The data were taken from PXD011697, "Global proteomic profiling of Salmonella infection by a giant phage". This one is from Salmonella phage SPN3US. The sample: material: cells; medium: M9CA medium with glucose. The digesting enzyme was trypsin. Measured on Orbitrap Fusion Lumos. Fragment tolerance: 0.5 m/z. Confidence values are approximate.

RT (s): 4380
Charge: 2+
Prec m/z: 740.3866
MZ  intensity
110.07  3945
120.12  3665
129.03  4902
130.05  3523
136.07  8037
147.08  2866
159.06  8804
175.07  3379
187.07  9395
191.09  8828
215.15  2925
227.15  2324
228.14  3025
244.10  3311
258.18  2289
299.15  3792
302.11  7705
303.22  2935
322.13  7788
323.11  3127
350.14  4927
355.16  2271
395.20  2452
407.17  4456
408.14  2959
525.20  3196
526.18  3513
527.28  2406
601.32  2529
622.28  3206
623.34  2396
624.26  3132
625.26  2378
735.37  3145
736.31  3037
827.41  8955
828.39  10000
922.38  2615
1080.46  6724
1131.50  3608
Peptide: YWGFVPEANLVGK (confidence 99%)
Mods: none
Formula: C72H102N16O18
Error: +1.9 ppm
Explained intensity: 30%
Backbone bonds with an ion: 5 of 12
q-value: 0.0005
Interpreted peaks: 147.08 (y1 +K), 601.32 (y6), 827.41 (y8 +PE), 350.14 (b2 +YW), 407.17 (b3 +G), 129.03 (y1-18), 322.13 (a2), 922.38 (a8), 120.12 (Imm-F), 159.06 (Imm-W)